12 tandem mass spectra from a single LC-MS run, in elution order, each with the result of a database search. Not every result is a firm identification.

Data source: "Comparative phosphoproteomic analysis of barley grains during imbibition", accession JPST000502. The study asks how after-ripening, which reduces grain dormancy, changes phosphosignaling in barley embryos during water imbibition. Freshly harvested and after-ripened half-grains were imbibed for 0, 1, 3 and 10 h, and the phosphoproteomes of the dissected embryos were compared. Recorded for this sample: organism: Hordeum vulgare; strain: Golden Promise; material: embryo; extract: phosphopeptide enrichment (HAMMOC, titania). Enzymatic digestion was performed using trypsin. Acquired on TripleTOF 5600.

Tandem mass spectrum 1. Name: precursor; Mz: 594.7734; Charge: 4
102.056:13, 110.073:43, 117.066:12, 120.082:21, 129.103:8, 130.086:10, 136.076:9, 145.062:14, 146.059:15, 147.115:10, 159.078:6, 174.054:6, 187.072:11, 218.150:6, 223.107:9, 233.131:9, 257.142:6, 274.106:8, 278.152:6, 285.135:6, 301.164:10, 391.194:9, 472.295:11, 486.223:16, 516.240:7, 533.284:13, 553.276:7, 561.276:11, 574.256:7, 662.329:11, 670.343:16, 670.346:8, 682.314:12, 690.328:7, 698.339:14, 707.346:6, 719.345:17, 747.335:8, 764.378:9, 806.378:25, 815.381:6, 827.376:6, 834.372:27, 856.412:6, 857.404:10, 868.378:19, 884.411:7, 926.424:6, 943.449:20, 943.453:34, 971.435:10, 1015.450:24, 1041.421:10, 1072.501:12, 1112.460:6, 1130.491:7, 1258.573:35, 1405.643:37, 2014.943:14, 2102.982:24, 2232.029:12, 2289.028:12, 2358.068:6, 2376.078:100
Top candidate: SGESGRPYHFGEESYREW[Trp->Kynurenin]AK
Conf.: strong
Precursor mass error: +3.3 ppm | Precursor neutral mass: 2375.064 Da | Order taken from the database: S4-R6, P7-Y8, G11-E12, S14-W18
Peak labels: 102.056 imm. E; 110.073 imm. H; 117.066 a(2); 120.082 imm. F; 129.103 y(1)-H2O; 130.086 y(1)-NH3; 136.076 imm. Y; 145.062 b(2); 147.115 y(1); 159.078 int. GE-CO; 187.072 int. GE; 218.150 y(2); 257.142 int. HF-CO; 274.106 b(3); 285.135 int. HF; 301.164 int. SGR; 391.194 y(3)-NH3; 486.223 b(9)(2+); 574.256 b(6); 806.378 a(8); 834.372 b(8); 926.424 y(7)-NH3; 943.453 y(7); 971.435 b(9); 1072.501 y(8); 1258.573 y(10); 1405.643 y(11); 2102.982 y(17); 2232.029 y(18); 2289.028 y(19); 2376.078 parent

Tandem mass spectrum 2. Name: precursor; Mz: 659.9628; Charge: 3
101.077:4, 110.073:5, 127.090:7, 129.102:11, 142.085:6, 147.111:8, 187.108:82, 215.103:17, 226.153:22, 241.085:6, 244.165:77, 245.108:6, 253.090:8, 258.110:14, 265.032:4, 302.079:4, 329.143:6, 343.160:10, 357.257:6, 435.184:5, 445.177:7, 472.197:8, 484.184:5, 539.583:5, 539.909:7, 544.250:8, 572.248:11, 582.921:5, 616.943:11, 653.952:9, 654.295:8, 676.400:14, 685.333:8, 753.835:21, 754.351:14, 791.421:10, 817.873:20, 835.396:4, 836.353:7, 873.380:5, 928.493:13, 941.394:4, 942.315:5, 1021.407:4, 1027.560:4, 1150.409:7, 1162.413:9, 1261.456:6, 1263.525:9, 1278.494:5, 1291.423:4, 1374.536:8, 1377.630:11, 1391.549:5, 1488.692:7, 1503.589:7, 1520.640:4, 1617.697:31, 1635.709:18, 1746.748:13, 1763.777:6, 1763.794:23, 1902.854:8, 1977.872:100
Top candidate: DVQEAC[Glutathione]VHDGYVLPK
Conf.: strong
Precursor mass error: +2.9 ppm | Precursor neutral mass: 1976.867 Da | Order taken from the database: D1-V2, A5-C6, G10-L13
Peak labels: 110.073 imm. H; 129.102 y(1)-H2O; 147.111 y(1); 187.108 a(2); 215.103 b(2); 226.153 y(2)-H2O; 244.165 y(2); 253.090 int. HD; 329.143 int. QEA; 343.160 b(3); 435.184 int. DGYV; 472.197 b(4); 653.952 parent-H2O(3+); 654.295 parent-NH3(3+); 676.400 y(6); 753.835 y(11)(2+); 791.421 y(7); 873.380 y(13)-H2O(2+); 928.493 y(8); 1027.560 y(9); 1617.697 y(12)-H2O; 1635.709 y(12); 1746.748 y(13)-NH3; 1763.777 y(13); 1977.872 parent

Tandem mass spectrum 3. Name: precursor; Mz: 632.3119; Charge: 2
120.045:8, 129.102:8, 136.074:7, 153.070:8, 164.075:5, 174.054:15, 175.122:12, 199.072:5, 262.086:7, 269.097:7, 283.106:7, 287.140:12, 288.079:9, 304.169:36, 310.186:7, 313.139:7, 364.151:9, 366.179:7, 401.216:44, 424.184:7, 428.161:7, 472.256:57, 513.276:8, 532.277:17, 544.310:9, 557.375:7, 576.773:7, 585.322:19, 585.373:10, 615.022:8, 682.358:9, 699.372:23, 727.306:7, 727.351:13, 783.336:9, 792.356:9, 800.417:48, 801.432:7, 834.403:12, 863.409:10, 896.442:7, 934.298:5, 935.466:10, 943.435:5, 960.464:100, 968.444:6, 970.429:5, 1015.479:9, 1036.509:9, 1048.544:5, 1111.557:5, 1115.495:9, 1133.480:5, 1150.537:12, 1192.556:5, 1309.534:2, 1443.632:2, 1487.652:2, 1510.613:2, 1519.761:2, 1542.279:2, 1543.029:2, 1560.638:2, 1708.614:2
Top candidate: IW[Trp->Kynurenin]C[Carbamidomethyl]TNLAPER
Conf.: strong
Precursor mass error: +1.2 ppm | Precursor neutral mass: 1262.609 Da | Order taken from the database: N5-L6
Peak labels: 175.122 y(1); 262.086 int. C[Carbamidomethyl]T; 287.140 y(2)-NH3; 304.169 b(2); 401.216 y(3); 472.256 y(4); 682.358 y(6)-NH3; 699.372 y(6); 792.356 b(6); 800.417 y(7); 863.409 b(7); 943.435 b(8)-NH3; 960.464 b(8); 1150.537 y(9)

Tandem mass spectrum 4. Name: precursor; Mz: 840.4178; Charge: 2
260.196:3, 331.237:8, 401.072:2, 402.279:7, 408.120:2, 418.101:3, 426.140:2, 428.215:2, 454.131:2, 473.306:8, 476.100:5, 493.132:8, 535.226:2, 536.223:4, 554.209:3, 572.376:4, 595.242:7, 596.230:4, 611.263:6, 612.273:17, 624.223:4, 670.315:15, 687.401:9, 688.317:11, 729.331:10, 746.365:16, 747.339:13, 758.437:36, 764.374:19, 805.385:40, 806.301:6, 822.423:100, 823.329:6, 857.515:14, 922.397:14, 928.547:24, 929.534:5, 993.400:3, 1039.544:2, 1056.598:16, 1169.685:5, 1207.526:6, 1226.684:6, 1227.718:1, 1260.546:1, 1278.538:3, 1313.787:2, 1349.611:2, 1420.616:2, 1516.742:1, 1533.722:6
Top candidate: QC[Trioxidation]SSGLQAVADVAAAIK
Conf.: strong
Precursor mass error: +0.9 ppm | Precursor neutral mass: 1678.821 Da | Order taken from the database: Q1-S4
Peak labels: 260.196 y(2); 331.237 y(3); 454.131 b(4); 473.306 y(5); 493.132 b(5)-H2O; 572.376 y(6); 596.230 a(6); 624.223 b(6); 687.401 y(7); 758.437 y(8); 806.301 b(8)-NH3; 823.329 b(8); 857.515 y(9); 922.397 b(9); 928.547 y(10); 1056.598 y(11); 1169.685 y(12); 1207.526 b(12); 1260.546 b(13)-H2O; 1278.538 b(13); 1349.611 b(14); 1420.616 b(15); 1533.722 b(16)

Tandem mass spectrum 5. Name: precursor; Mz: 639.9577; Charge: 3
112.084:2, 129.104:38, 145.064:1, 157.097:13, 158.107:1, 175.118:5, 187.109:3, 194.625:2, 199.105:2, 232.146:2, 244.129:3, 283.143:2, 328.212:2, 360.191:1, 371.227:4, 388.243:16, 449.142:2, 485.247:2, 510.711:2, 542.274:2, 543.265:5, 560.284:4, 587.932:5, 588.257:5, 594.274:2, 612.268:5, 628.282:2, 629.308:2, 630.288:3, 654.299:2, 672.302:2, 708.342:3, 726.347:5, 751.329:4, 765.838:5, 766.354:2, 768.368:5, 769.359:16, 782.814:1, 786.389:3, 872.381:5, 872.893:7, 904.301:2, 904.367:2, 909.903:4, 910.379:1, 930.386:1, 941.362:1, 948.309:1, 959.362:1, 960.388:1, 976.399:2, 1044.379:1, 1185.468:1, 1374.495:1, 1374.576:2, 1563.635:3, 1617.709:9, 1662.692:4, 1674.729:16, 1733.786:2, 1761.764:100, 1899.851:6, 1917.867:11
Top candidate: KPC[Carbamidomethyl]VGSLC[Carbamidomethyl]YDLSNM[Oxidation]EK selected as M+1
Conf.: weak
Precursor neutral mass: 1916.851 Da (M+1 peak)
Peak labels: 129.104 y(1)-H2O; 485.247 b(4); 542.274 b(5); 629.308 b(6); 766.354 y(13)(2+)

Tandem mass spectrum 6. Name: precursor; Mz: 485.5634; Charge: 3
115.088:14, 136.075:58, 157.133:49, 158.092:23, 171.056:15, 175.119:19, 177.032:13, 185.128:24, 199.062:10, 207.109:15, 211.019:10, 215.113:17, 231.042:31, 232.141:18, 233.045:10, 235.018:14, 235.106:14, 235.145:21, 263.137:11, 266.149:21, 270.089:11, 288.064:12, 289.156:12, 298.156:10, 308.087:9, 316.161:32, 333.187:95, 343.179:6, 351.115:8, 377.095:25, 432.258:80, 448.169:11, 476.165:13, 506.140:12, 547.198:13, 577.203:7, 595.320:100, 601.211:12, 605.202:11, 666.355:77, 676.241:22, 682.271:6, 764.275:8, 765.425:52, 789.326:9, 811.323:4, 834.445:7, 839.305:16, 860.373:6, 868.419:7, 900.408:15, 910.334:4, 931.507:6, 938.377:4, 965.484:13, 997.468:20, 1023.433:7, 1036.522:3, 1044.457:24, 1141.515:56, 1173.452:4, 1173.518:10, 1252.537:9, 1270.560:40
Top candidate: LAPC[Glutathione]VAYVTGR
Conf.: strong
Precursor mass error: -0.7 ppm | Precursor neutral mass: 1453.668 Da | Order taken from the database: L1-A2
Peak labels: 136.075 imm. Y; 157.133 a(2); 158.092 y(1)-NH3; 175.119 y(1); 185.128 b(2); 215.113 y(2)-NH3; 232.141 y(2); 235.106 int. AY; 235.145 int. YV-CO; 263.137 int. YV; 289.156 y(5)-H2O(2+); 316.161 y(3)-NH3; 333.187 y(3); 432.258 y(4); 506.140 int. PC[Glutathione]; 595.320 y(5); 605.202 int. PC[Glutathione]V; 666.355 y(6); 676.241 int. APC[Glutathione]V; 765.425 y(7); 789.326 b(5); 839.305 int. PC[Glutathione]VAY; 860.373 b(6); 938.377 int. PC[Glutathione]VAYV; 1023.433 b(7); 1173.518 y(8); 1252.537 y(9)-H2O; 1270.560 y(9)

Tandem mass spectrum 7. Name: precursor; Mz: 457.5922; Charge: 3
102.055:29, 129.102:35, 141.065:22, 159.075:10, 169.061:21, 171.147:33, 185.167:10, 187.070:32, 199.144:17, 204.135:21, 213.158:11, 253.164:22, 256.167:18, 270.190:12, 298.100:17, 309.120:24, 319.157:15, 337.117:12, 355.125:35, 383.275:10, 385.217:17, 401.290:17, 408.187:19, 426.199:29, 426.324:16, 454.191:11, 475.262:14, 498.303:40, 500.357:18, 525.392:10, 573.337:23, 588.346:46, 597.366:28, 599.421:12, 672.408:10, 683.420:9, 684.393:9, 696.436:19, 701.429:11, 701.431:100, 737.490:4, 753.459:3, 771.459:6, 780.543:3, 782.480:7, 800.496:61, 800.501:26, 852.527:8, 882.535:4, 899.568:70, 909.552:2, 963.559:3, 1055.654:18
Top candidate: EGEGVVVLLRN[Deamidated]GK
Conf.: very strong
Precursor mass error: -1.3 ppm | Precursor neutral mass: 1369.755 Da | Order taken from the database: E1-G2, G4-V5, G12-K13
Peak labels: 102.055 a(1); 129.102 y(1)-H2O; 159.075 a(2); 169.061 b(2)-H2O; 187.070 b(2); 199.144 int. VV; 204.135 y(2); 213.158 int. VL; 256.167 int. GVV; 270.190 int. LR; 298.100 b(3)-H2O; 319.157 y(3); 355.125 b(4)-H2O; 383.275 int. LLR; 385.217 int. LRN[Deamidated]; 454.191 b(5)-H2O; 475.262 y(4); 498.303 int. LLRN[Deamidated]; 588.346 y(5); 684.393 y(6)-NH3; 701.431 y(6); 800.501 y(7); 882.535 y(8)-NH3; 899.568 y(8); 1055.654 y(10)

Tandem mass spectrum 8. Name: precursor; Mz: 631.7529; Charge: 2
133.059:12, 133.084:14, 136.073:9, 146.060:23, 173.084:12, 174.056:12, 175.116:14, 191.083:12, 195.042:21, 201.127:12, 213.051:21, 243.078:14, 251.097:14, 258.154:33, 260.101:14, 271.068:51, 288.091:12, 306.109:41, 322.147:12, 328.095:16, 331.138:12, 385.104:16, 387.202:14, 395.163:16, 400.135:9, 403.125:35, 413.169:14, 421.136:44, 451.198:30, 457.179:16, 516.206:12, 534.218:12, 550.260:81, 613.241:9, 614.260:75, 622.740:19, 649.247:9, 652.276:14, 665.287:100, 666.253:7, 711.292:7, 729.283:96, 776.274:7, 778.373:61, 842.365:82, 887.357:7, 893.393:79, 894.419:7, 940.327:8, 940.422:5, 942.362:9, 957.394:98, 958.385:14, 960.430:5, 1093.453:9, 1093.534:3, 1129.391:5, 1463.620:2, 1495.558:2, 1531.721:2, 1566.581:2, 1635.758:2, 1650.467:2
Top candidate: DW[Trp->Kynurenin]DLDYEM[Oxidation]R
Conf.: strong
Precursor mass error: -0.7 ppm | Precursor neutral mass: 1261.491 Da | Order taken from the database: D1-W2, E7-M8
Peak labels: 136.073 imm. Y; 175.116 y(1); 258.154 y(2)-CH4SO; 306.109 b(2); 403.125 b(3)-H2O; 413.169 y(6)-NH3(2+); 421.136 b(3); 451.198 y(3); 516.206 b(4)-H2O; 534.218 b(4); 550.260 y(4)-CH4SO; 614.260 y(4); 622.740 parent-H2O(2+); 649.247 b(5); 665.287 y(5)-CH4SO; 729.283 y(5); 778.373 y(6)-CH4SO; 842.365 y(6); 893.393 y(7)-CH4SO; 957.394 y(7)

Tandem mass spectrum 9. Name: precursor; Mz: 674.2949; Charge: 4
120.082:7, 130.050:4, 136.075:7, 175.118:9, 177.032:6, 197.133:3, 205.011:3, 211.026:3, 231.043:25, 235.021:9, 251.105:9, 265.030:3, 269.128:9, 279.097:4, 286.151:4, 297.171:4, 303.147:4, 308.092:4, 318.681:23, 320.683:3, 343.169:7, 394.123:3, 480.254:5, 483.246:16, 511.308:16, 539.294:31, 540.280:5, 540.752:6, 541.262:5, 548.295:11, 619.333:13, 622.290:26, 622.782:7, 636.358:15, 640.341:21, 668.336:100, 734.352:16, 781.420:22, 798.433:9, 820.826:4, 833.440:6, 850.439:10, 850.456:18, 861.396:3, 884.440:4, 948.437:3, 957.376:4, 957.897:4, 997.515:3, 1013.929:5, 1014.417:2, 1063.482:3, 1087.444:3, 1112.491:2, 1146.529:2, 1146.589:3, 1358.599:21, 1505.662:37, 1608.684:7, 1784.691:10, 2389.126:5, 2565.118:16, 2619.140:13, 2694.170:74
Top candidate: ERGPVEIC[Glutathione]FDYDDVDAAYRR
Conf.: moderate
Precursor neutral mass: 2693.150 Da
Peak labels: 120.082 imm. F; 136.075 imm. Y; 175.118 y(1); 251.105 int. DY-CO; 269.128 b(2)-NH3; 279.097 int. DY; 286.151 b(2); 318.681 y(5)(2+); 343.169 b(3); 394.123 int. DYD; 483.246 y(8)(2+); 539.294 b(5); 540.752 y(9)(2+); 548.295 y(4)-NH3; 619.333 y(5)-NH3; 622.290 y(10)(2+); 636.358 y(5); 640.341 a(6); 668.336 b(6); 734.352 y(6)-NH3; 781.420 b(7); 850.456 y(7); 957.376 y(13)(2+); 1013.929 y(14)(2+); 1063.482 y(9)-NH3; 1358.599 y(11); 1505.662 y(12); 2565.118 y(19); 2694.170 parent

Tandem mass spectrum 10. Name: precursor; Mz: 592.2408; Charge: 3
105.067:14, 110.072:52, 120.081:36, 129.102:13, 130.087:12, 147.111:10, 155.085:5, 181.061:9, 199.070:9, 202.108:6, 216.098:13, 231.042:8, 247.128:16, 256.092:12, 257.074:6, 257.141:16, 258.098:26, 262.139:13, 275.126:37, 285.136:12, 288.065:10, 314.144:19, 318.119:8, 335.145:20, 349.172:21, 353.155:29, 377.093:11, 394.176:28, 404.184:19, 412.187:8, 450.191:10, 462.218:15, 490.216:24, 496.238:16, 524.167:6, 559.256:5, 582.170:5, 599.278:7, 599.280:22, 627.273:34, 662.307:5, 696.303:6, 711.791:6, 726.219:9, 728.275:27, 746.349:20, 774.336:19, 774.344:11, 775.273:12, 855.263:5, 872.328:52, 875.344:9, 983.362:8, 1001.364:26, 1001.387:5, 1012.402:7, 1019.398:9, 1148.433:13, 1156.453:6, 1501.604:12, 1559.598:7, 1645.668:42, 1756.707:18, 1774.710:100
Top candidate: SQHHHFPC[Glutathione]FSDK
Conf.: strong
Precursor mass error: +1.0 ppm | Precursor neutral mass: 1773.701 Da | Order taken from the database: S1-Q2, P7-C8
Peak labels: 110.072 imm. H; 120.081 imm. F; 129.102 y(1)-H2O; 130.087 y(1)-NH3; 147.111 y(1); 199.070 b(2)-NH3; 216.098 b(2); 262.139 y(2); 314.144 b(5)(2+); 335.145 b(3)-H2O; 349.172 y(3); 353.155 b(3); 462.218 a(4); 490.216 b(4); 496.238 y(4); 599.278 a(5); 627.273 b(5); 711.791 y(9)(2+); 746.349 a(6); 774.344 b(6); 855.263 int. PC[Glutathione]FSD; 983.362 y(6)-H2O; 1001.364 y(6); 1148.433 y(7); 1559.598 y(10); 1774.710 parent

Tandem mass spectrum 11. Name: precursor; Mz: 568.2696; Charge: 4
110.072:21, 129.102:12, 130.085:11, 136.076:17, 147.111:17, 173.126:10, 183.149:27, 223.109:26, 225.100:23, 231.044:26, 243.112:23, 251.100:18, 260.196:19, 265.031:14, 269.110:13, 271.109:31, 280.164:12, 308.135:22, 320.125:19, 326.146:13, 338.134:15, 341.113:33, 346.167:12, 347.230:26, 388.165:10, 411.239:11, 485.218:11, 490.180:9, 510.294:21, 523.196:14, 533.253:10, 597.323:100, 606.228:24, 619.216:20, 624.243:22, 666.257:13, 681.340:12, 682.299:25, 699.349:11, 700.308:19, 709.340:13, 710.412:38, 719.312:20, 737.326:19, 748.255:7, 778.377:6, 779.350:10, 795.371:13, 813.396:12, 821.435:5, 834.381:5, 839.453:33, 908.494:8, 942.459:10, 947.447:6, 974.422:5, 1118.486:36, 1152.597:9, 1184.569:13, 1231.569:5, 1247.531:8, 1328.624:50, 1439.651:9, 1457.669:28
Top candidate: NPYSHTIPIC[Glutathione]EISYSLK
Conf.: strong
Precursor mass error: +4.3 ppm | Precursor neutral mass: 2269.049 Da | Order taken from the database: N1-T6, P8-I9
Peak labels: 110.072 imm. H; 129.102 y(1)-H2O; 130.085 y(1)-NH3; 136.076 imm. Y; 147.111 y(1); 260.196 y(2); 308.135 int. SHT-H2O; 320.125 int. SYS-H2O; 326.146 int. SHT; 338.134 int. SYS; 347.230 y(3); 388.165 int. YSH; 485.218 int. PYSH; 510.294 y(4); 597.323 y(5); 682.299 b(6)-H2O; 699.349 int. PYSHTI; 700.308 b(6); 710.412 y(6); 795.371 b(7)-H2O; 813.396 b(7); 821.435 y(7)-H2O; 839.453 y(7); 1247.531 y(8); 1439.651 y(10)-H2O; 1457.669 y(10)

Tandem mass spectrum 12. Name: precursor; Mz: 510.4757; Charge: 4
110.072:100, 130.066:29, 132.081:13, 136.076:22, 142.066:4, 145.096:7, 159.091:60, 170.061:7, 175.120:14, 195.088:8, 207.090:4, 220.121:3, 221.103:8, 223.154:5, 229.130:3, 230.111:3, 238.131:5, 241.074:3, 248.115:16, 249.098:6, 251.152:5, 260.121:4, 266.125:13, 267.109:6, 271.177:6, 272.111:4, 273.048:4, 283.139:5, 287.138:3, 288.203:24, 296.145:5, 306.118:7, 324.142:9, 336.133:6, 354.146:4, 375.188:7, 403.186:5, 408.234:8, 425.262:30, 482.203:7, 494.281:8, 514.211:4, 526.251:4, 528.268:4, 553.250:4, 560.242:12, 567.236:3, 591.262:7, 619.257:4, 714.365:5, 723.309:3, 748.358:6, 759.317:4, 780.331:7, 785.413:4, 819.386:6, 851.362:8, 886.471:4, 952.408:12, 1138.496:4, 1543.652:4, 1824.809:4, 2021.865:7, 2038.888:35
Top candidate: unassigned
Precursor neutral mass: 2037.874 Da